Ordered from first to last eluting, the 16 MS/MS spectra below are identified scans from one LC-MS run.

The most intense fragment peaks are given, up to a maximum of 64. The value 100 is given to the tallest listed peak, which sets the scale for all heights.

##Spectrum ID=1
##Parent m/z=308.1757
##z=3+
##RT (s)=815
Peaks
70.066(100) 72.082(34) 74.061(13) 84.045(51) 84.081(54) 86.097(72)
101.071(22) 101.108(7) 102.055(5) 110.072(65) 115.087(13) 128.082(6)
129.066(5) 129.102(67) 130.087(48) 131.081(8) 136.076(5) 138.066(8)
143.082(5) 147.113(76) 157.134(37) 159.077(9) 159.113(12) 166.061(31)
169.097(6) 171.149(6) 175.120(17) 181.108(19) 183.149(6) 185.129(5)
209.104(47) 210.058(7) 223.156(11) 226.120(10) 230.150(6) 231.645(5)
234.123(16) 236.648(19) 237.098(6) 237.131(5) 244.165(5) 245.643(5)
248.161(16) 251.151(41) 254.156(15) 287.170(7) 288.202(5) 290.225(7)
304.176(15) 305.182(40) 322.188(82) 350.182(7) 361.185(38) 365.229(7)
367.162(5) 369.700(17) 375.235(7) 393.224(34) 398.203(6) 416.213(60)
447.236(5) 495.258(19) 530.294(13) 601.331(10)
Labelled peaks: 70.066: imm. P, 74.061: y1++, 84.045: imm. Q-NH3, 84.081: imm. K-NH3, 86.097: imm. L/I, 101.071: imm. Q, 101.108: imm. K, 110.072: imm. H, 129.102: y1-H2O, 130.087: y1-NH3, 131.081: GT-CO internal, 147.113: y1, 157.134: a2, 159.077: GT internal, 169.097: AP internal, 181.108: HA-CO internal, 185.129: b2, 209.104: HA internal, 223.156: IH-CO internal, 226.120: PQ internal, 230.150: y2-H2O, 245.643: b5++, 248.161: y2, 251.151: IH internal, 287.170: y3-H2O, 304.176: b3-H2O, 305.182: y3, 322.188: b3, 361.185: y7-NH3++, 365.229: a4, 369.700: y7++, 393.224: b4, 416.213: y4-NH3, 530.294: y5, 601.331: y6
Rank 1: AIHAPQGTK
Chance of being right: 0.99
Elemental formula: C40H67N13O12; Observed mass: 921.505 Da

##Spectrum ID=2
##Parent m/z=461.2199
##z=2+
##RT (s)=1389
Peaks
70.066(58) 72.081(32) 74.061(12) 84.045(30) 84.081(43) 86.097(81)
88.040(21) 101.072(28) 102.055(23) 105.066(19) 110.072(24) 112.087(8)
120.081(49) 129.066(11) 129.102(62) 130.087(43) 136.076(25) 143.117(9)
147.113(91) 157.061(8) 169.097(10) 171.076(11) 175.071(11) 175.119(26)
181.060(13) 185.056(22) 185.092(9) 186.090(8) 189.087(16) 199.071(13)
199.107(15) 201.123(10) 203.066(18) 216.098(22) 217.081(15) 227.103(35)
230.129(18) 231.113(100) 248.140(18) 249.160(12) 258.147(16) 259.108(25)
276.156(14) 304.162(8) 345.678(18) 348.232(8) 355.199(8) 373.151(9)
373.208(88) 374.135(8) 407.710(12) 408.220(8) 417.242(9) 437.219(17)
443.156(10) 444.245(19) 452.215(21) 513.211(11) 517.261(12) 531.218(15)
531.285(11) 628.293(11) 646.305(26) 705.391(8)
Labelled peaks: 70.066: imm. P, 84.045: imm. E-H2O, 84.081: imm. K-NH3, 88.040: imm. D, 101.072: a1, 102.055: imm. E, 120.081: imm. F, 129.102: y1-H2O, 130.087: y1-NH3, 147.113: y1, 248.140: a2, 258.147: y2-H2O, 259.108: b2-NH3, 276.156: y2, 355.199: y3-H2O, 373.151: b3-H2O, 373.208: y3, 374.135: b3-NH3, 444.245: y4, 452.215: prec-H2O++, 531.218: b5-H2O, 628.293: y6-H2O, 646.305: y6
Rank 1: QFDSAPEK
Chance of being right: 0.99
Elemental formula: C40H60N10O15; Observed mass: 920.425 Da

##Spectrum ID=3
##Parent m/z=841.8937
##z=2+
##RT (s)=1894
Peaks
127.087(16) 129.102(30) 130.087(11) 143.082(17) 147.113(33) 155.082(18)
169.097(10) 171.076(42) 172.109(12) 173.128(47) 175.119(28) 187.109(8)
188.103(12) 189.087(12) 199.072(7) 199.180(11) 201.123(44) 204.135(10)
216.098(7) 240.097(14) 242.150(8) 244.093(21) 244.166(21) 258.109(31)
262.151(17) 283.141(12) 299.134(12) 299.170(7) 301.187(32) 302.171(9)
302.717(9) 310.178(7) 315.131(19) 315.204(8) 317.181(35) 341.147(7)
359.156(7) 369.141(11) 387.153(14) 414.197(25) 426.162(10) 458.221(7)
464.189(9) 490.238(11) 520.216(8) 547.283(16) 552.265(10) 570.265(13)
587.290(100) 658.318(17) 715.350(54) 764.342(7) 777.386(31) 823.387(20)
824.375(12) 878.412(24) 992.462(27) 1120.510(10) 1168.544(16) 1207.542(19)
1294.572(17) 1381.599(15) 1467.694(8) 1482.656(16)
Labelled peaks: 173.128: a2, 175.119: y1, 201.123: b2, 283.141: GAPG internal, 299.134: PGSG internal, 302.171: b3, 458.221: b5-H2O, 490.238: y5, 570.265: y6-NH3, 587.290: y6, 658.318: y7, 715.350: y8, 878.412: y9, 992.462: y10, 1120.510: y11, 1207.542: y12, 1294.572: y13, 1381.599: y14, 1482.656: y15
Rank 1: TVTSSSQNYGAPGSGNR
Chance of being right: 0.99
Elemental formula: C67H107N23O28; Observed mass: 1681.773 Da

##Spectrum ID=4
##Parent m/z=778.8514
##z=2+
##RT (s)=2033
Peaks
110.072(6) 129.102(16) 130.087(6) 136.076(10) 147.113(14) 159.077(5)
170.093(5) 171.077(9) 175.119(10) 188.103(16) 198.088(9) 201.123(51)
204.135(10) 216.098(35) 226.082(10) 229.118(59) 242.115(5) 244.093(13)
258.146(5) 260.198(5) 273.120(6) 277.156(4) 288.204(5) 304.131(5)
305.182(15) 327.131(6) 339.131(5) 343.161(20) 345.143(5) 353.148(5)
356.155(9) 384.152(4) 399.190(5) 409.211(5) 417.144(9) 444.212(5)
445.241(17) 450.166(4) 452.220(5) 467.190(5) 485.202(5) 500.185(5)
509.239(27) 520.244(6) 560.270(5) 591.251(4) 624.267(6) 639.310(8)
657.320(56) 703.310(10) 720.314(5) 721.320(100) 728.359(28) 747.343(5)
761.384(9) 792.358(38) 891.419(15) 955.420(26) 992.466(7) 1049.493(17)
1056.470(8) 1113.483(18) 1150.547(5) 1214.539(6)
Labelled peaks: 129.102: y1-H2O, 130.087: y1-NH3, 136.076: imm. Y, 147.113: y1, 159.077: TG internal, 188.103: NT-CO internal, 198.088: NT-H2O internal, 201.123: a2, 204.135: y2, 216.098: NT internal, 226.082: EN-H2O internal, 229.118: b2, 244.093: EN internal, 273.120: NTG internal, 305.182: y3, 327.131: ENT-H2O internal, 343.161: b3, 345.143: ENT internal, 417.144: PDGM(+15.99) internal, 444.212: b4, 445.241: y5-CH4SO, 452.220: y4, 509.239: y5, 560.270: y6-CH4SO, 624.267: y6, 657.320: y7-CH4SO, 703.310: y7-H2O, 720.314: y14-H2O++, 721.320: y7, 728.359: y8-CH4SO, 792.358: y8, 891.419: y9-CH4SO, 955.420: y9, 992.466: y10-CH4SO, 1049.493: y11-CH4SO, 1056.470: y10, 1113.483: y11, 1150.547: y12-CH4SO, 1214.539: y12
Rank 1: VENTGTYAPDGM(+15.99)TGK
Chance of being right: 0.99
Elemental formula: C64H101N17O26S; Observed mass: 1555.688 Da

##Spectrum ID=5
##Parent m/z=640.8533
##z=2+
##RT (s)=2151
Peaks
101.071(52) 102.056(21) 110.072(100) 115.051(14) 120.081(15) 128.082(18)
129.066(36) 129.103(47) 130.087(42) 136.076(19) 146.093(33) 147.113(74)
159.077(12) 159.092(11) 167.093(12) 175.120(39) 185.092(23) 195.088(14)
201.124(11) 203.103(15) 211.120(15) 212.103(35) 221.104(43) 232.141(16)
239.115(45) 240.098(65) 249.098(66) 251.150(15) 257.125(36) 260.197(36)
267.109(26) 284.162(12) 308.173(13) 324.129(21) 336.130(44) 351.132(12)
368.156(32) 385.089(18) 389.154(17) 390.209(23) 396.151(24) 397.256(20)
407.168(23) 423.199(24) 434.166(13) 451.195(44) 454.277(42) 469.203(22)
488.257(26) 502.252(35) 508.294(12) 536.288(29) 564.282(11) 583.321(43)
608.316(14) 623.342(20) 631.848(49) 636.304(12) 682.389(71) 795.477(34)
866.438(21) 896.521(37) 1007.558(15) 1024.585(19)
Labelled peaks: 101.071: a1, 102.056: imm. E, 110.072: imm. H, 129.103: y1-H2O, 130.087: y1-NH3, 147.113: y1, 167.093: GH-CO internal, 195.088: GH internal, 239.115: b2-H2O, 240.098: b2-NH3, 251.150: HI internal, 257.125: b2, 260.197: y2, 308.173: GHI internal, 324.129: EGH internal, 368.156: b3-NH3, 397.256: y3, 423.199: VEGH internal, 454.277: y4, 469.203: b4-NH3, 502.252: b9-H2O++, 583.321: y5, 631.848: prec-H2O++, 682.389: y6, 795.477: y7, 866.438: b8-H2O, 896.521: y8, 1007.558: y9-NH3, 1024.585: y9
Rank 1: QQQTIVEGHIK
Chance of being right: 0.99
Elemental formula: C55H93N17O18; Observed mass: 1279.692 Da

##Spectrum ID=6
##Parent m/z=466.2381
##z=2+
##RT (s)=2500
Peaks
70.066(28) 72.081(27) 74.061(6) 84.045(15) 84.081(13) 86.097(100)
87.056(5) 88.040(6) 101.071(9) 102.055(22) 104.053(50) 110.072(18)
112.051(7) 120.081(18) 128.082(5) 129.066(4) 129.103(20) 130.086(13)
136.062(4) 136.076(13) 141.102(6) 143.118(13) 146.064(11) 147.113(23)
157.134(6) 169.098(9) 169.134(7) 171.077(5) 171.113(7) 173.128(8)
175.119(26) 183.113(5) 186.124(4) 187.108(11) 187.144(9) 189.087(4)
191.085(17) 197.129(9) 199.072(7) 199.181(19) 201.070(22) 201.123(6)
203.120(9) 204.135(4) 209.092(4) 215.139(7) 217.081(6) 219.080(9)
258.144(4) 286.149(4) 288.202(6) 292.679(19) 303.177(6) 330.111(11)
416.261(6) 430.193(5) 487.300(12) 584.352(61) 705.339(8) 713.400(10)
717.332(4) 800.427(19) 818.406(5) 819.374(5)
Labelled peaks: 70.066: imm. P, 84.045: imm. E-H2O, 86.097: imm. L/I, 101.071: imm. Q, 102.055: imm. E, 104.053: imm. M, 141.102: PA-CO internal, 169.098: PA internal, 175.119: y1, 189.087: SE-CO internal, 191.085: a2, 199.072: SE-H2O internal, 201.070: b2-H2O, 217.081: SE internal, 219.080: b2, 286.149: y2-NH3, 292.679: y5++, 303.177: y2, 330.111: b3-H2O, 416.261: y3, 487.300: y4, 584.352: y5, 713.400: y6, 800.427: y7
Rank 1: MSEPALQR
Chance of being right: 0.99
Elemental formula: C38H66N12O13S; Observed mass: 930.462 Da

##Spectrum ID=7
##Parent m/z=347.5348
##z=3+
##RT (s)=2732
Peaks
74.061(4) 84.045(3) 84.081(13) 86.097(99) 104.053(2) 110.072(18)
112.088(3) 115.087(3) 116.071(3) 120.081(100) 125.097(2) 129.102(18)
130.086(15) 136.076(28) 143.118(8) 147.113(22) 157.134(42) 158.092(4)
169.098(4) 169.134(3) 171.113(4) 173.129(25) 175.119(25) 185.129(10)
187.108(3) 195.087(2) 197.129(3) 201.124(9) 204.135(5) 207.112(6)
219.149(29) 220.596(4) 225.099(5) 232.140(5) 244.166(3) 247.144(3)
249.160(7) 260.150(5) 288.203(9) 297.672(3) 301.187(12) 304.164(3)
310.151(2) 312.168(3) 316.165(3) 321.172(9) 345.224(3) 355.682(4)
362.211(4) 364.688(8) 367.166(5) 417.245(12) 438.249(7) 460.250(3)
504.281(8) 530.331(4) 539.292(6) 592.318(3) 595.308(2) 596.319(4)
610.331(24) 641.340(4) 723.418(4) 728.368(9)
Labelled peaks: 74.061: y1++, 84.081: imm. K-NH3, 86.097: imm. L/I, 110.072: imm. H, 120.081: imm. F, 129.102: y1-H2O, 130.086: y1-NH3, 143.118: VA-CO internal, 147.113: y1, 157.134: AI-CO internal, 171.113: VA internal, 185.129: AI internal, 195.087: HG internal, 219.149: a2, 244.166: y2, 247.144: b2, 301.187: y3, 310.151: ATH internal, 362.211: y7++, 438.249: y4, 539.292: y5, 592.318: y6-H2O, 610.331: y6, 723.418: y7
Rank 1: FVAIATHGPK
Chance of being right: 0.99
Elemental formula: C49H77N13O12; Observed mass: 1039.583 Da

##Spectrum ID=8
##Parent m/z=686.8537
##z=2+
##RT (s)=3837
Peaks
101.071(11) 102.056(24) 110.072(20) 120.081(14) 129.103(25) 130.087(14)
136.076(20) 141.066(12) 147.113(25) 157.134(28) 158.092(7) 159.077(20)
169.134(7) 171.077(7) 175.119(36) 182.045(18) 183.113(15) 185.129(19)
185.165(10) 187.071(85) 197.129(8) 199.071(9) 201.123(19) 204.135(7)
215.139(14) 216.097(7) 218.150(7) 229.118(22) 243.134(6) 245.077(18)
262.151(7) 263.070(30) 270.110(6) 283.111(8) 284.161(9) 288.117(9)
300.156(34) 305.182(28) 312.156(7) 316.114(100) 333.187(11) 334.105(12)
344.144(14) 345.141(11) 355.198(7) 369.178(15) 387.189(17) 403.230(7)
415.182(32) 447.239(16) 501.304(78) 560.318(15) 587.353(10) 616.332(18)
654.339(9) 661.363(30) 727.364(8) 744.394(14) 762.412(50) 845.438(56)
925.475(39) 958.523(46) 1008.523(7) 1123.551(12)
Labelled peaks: 101.071: imm. Q, 102.056: imm. E, 129.103: y1-H2O, 130.087: y1-NH3, 147.113: y1, 159.077: a2, 169.134: PV-CO internal, 187.071: b2, 197.129: PV internal, 201.123: y2-NH3, 215.139: IT internal, 218.150: y2, 229.118: EV internal, 245.077: DE internal, 284.161: PVS internal, 288.117: a3, 300.156: y6-NH3++, 305.182: y3, 312.156: DPV internal, 316.114: b3, 344.144: DEV internal, 345.141: TQD internal, 355.198: PVSA internal, 387.189: a4, 415.182: b4, 501.304: y5, 616.332: y6, 727.364: y7-NH3, 744.394: y7, 845.438: y8, 958.523: y9
Rank 1: ADEVITQDPVSAK
Chance of being right: 0.99
Elemental formula: C58H97N15O23; Observed mass: 1371.693 Da
Further peaks fit a co-eluting peptide: LADM(+15.99)YTTLNASR [z=2] - 175.119: y1, 185.129: b2, 262.151: y2, 333.187: y3, 560.318: y5, 661.363: y6, 762.412: y7, 925.475: y8

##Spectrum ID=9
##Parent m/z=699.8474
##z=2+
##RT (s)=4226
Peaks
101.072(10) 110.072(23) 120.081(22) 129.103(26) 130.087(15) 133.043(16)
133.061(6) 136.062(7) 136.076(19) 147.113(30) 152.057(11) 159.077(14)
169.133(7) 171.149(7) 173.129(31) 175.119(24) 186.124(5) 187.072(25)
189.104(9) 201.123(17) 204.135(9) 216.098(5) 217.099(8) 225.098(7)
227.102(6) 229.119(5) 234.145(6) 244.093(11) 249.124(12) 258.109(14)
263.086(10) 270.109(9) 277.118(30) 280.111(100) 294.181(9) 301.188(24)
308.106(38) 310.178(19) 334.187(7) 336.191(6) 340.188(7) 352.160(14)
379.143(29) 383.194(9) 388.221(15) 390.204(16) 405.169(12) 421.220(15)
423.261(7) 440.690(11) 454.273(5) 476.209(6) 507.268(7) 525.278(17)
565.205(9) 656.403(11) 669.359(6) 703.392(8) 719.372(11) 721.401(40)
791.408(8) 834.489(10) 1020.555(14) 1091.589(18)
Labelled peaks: 110.072: imm. H, 120.081: imm. F, 129.103: y1-H2O, 130.087: y1-NH3, 133.043: a1, 147.113: y1, 159.077: GE-CO internal, 186.124: y2-H2O, 187.072: GE internal, 204.135: y2, 225.098: HS internal, 258.109: AGE internal, 280.111: a2, 301.188: y3, 308.106: b2, 334.187: PVH internal, 340.188: EIP internal, 379.143: b3, 388.221: y4, 421.220: PVHS internal, 507.268: y5-H2O, 525.278: y5, 565.205: b5, 703.392: y7-H2O, 721.401: y7, 834.489: y8, 1020.555: y10, 1091.589: y11
Rank 1: C(+57.02)FAGEIPVHSPGK
Chance of being right: 0.99
Elemental formula: C62H95N17O18S; Observed mass: 1397.680 Da

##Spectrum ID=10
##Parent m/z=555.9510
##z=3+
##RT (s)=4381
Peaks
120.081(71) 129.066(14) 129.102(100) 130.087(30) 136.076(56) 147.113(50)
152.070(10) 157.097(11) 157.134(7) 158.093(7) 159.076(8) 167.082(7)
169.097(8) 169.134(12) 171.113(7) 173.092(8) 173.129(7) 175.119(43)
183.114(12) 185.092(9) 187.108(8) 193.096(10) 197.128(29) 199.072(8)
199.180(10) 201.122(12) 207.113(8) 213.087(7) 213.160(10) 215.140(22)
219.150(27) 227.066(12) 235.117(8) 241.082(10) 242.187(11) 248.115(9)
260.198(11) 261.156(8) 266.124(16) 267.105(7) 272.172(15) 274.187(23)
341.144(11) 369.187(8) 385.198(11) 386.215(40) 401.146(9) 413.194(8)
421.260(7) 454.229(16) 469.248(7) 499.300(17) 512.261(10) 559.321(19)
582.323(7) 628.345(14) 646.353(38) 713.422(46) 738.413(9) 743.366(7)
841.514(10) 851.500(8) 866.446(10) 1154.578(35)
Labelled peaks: 120.081: imm. F, 158.093: y1-NH3, 175.119: y1, 219.150: a2, 266.124: GAH internal, 369.187: y3-NH3, 386.215: y3, 413.194: FGAH internal, 454.229: ELPN internal, 499.300: y4, 512.261: b5, 628.345: y5, 743.366: y6, 1154.578: y10
Rank 1: VFGAHPTVNDELPNR
Chance of being right: 0.90
Elemental formula: C73H112N22O23; Observed mass: 1664.831 Da

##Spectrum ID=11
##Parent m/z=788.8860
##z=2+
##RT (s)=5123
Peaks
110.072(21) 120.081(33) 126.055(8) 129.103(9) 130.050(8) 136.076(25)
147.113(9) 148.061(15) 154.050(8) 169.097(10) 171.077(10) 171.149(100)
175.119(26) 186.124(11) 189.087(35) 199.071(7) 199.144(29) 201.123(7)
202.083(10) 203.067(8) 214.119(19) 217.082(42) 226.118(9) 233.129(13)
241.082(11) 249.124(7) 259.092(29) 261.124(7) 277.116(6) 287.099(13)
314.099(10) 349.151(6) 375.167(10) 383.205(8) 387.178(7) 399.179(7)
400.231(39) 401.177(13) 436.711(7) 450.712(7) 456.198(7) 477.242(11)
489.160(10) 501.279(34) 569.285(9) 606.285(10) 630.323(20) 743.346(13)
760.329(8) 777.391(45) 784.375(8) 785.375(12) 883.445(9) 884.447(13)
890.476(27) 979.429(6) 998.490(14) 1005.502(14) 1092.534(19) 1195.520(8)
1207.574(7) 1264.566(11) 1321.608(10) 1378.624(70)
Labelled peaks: 120.081: imm. F, 171.149: a2, 175.119: y1, 199.144: b2, 203.067: DS internal, 214.119: VGG internal, 226.118: PQ internal, 249.124: FE-CO internal, 277.116: FE internal, 287.099: GGGD internal, 383.205: y3-NH3, 400.231: y3, 501.279: y4, 630.323: y5, 777.391: y6, 890.476: y7, 1005.502: y8, 1092.534: y9, 1321.608: y12, 1378.624: y13
Rank 1: VVGGGDSDIFETPQR
Chance of being right: 0.99
Elemental formula: C67H105N19O25; Observed mass: 1575.757 Da

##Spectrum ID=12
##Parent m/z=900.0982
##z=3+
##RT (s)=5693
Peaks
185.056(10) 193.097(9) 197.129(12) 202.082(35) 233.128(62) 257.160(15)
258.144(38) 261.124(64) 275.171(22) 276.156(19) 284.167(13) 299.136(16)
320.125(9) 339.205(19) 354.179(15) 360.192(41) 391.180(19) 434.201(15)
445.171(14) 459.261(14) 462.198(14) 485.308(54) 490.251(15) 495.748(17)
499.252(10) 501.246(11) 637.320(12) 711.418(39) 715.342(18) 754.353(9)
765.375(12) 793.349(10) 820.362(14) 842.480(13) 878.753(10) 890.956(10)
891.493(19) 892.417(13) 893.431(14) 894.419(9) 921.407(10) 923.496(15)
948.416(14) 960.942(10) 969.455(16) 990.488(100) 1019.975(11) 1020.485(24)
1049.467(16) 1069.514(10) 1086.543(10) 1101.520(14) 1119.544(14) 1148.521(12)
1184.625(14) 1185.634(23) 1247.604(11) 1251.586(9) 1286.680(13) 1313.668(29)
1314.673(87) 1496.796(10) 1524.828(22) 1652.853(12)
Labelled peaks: 185.056: b2-NH3, 202.082: b2, 258.144: y2-H2O, 276.156: y2, 299.136: b3, 354.179: QQP internal, 360.192: PYV internal, 391.180: y3, 434.201: a4, 445.171: b4-NH3, 459.261: PYVV internal, 462.198: b4, 490.251: y4, 495.748: y9++, 501.246: PGAQF internal, 637.320: y5, 765.375: y6, 893.431: y8, 894.419: prec-NH3+++, 960.942: y17-NH3++, 969.455: y17++, 990.488: y9, 1019.975: y18++, 1020.485: y18++ isotope, 1069.514: y19++, 1101.520: y10-NH3
Rank 1: SNPYVVTPNHEDVQQPGAQFVDEK
Chance of being right: 0.99
Elemental formula: C118H176N32O41; Observed mass: 2697.273 Da

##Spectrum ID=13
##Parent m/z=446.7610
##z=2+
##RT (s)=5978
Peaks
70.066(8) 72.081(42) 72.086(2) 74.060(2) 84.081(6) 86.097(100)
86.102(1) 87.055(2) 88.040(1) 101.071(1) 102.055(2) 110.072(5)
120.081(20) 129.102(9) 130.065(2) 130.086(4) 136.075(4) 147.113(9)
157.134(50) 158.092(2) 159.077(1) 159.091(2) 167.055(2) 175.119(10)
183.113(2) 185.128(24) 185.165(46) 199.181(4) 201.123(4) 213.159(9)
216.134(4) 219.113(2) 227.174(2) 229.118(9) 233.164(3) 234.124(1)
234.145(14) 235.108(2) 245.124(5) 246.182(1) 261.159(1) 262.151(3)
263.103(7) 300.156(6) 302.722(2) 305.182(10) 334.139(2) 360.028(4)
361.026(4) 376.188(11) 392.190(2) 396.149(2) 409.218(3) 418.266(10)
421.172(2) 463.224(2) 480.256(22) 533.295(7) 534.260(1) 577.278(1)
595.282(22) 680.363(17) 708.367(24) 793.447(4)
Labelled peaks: 72.081: imm. V, 84.081: imm. K-NH3, 86.097: imm. L/I, 88.040: imm. D, 120.081: imm. F, 129.102: y1-H2O, 130.086: y1-NH3, 147.113: y1, 157.134: LA-CO internal, 159.077: AS internal, 185.128: LA internal, 185.165: a2, 201.123: y4-NH3++, 213.159: b2, 216.134: y2-H2O, 229.118: DL internal, 233.164: LF-CO internal, 234.145: y2, 235.108: FD-CO internal, 261.159: LF internal, 263.103: FD internal, 300.156: DLA internal, 305.182: y3, 376.188: LFD internal, 418.266: y4, 533.295: y5, 680.363: y6, 793.447: y7
Rank 1: VLFDLASK
Chance of being right: 0.99
Elemental formula: C42H69N9O12; Observed mass: 891.507 Da

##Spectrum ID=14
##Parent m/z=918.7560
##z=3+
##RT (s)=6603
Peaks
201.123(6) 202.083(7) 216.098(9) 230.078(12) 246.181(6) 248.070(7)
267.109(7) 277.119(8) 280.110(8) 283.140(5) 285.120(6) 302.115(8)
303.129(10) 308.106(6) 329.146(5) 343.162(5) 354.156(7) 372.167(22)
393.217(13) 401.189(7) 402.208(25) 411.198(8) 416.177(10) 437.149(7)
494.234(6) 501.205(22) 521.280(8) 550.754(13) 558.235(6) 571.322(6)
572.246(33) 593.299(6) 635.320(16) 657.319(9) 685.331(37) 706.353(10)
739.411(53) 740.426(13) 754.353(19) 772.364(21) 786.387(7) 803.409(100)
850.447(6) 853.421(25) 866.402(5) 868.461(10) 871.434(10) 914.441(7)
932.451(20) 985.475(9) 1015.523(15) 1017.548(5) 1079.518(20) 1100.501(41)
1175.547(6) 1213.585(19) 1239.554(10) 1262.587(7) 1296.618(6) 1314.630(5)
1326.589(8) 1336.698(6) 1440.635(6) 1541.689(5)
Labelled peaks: 201.123: LS internal, 202.083: NS internal, 216.098: TN internal, 230.078: ND internal, 246.181: y2, 248.070: SC(+57.02) internal, 267.109: HE internal, 277.119: FE internal, 280.110: C(+57.02)F-CO internal, 283.140: PAN internal, 285.120: TNS-H2O internal, 303.129: TNS internal, 308.106: C(+57.02)F internal, 329.146: VND internal, 343.162: NDI internal, 354.156: b3-H2O, 372.167: b3, 393.217: y3, 402.208: y7++, 411.198: PANQ internal, 416.177: SVND internal, 437.149: C(+57.02)FE internal, 501.205: b4, 521.280: y4, 550.754: b10++, 558.235: PANQM(+15.99) internal, 571.322: y5-CH4SO, 572.246: b5, 635.320: y5, 685.331: b6, 706.353: y6, 739.411: y7-CH4SO, 754.353: b7-H2O, 772.364: b7, 786.387: y7-NH3, 803.409: y7, 853.421: b8-H2O, 871.434: b8, 914.441: y8-H2O, 932.451: y8, 985.475: b9, 1015.523: y9-CH4SO, 1079.518: y9, 1100.501: b10, 1175.547: y10-CH4SO, 1213.585: b11, 1239.554: y10, 1262.587: y11-CH4SO, 1296.618: b12-H2O, 1314.630: b12, 1326.589: y11, 1440.635: y12, 1541.689: y13
Rank 1: AYHEALSVNDITNSC(+57.02)FEPANQM(+15.99)VK
Chance of being right: 0.99
Elemental formula: C117H180N32O41S2; Observed mass: 2753.246 Da

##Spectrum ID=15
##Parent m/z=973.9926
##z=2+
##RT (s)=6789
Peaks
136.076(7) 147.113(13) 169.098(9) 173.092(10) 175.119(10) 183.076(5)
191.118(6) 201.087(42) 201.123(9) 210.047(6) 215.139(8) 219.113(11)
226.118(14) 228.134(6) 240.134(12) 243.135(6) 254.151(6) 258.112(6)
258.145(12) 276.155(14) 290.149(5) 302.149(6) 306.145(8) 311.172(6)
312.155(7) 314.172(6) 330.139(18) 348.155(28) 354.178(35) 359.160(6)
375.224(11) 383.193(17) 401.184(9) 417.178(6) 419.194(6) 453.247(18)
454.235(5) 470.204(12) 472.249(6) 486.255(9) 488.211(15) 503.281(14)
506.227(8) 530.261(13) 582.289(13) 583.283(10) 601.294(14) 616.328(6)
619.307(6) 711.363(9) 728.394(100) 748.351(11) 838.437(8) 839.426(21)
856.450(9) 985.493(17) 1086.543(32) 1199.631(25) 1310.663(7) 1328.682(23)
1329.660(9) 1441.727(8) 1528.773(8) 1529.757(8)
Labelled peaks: 147.113: y1, 173.092: a2, 183.076: b2-H2O, 191.118: AF-CO internal, 201.087: b2, 201.123: SL internal, 215.139: LT internal, 219.113: AF internal, 226.118: QP internal, 228.134: QV internal, 243.135: LE internal, 258.145: y2-H2O, 276.155: y2, 290.149: AFA internal, 306.145: FAS internal, 330.139: b3-H2O, 348.155: b3, 354.178: QPQ internal, 375.224: y3, 401.184: b4-H2O, 419.194: b4, 453.247: PQQV internal, 486.255: y4-NH3, 488.211: b5-H2O, 503.281: y4, 506.227: b5, 582.289: PQQVE internal, 601.294: b6-H2O, 619.307: b6, 711.363: y6-NH3, 728.394: y6, 748.351: b7, 838.437: y7-H2O, 839.426: y7-NH3, 856.450: y7, 985.493: y8, 1086.543: y9, 1199.631: y10, 1310.663: y11-H2O, 1328.682: y11, 1528.773: y13
Rank 1: EAFASLELTEQPQQVEK
Chance of being right: 0.99
Elemental formula: C85H135N21O31; Observed mass: 1945.971 Da

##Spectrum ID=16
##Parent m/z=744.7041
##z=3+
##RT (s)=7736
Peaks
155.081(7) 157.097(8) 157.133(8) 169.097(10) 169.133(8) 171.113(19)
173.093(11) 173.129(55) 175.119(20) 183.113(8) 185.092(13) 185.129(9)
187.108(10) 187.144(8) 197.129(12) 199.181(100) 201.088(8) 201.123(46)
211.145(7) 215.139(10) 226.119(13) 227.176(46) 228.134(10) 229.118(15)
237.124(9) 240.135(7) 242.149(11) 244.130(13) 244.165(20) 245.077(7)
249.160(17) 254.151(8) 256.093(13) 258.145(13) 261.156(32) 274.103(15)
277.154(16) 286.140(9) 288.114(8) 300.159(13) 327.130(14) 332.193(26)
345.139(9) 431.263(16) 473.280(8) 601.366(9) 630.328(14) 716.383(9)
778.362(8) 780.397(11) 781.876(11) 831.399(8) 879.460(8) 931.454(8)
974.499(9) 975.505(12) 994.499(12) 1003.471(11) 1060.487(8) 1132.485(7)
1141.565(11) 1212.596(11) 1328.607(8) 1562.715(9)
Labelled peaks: 199.181: a2, 227.176: b2, 240.135: SAV-H2O internal, 244.130: y2-NH3, 256.093: ADS-H2O internal, 258.145: SAV internal, 261.156: y2, 274.103: ADS internal, 286.140: DGI internal, 332.193: y3, 345.139: ADSA internal, 431.263: y4, 601.366: y6, 716.383: y7, 781.876: y14++, 831.399: y15++, 975.505: y9, 1003.471: y19++, 1328.607: y12, 1562.715: y14
Rank 1: LLADSAVSFTDHC(+57.02)VDGIVANK
Chance of being right: 0.99
Elemental formula: C96H154N26O33S; Observed mass: 2231.090 Da

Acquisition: Organisms in this study: Caenorhabditis elegans and Homo sapiens. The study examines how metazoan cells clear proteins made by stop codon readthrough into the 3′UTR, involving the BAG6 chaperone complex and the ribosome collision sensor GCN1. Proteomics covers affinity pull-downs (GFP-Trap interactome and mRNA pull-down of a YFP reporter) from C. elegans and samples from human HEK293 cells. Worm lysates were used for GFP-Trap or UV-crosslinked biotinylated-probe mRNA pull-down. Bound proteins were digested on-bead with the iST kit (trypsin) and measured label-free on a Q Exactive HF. Proteolysis was carried out with trypsin. Peptides were fragmented with HCD and the spectra were recorded on Q Exactive HF.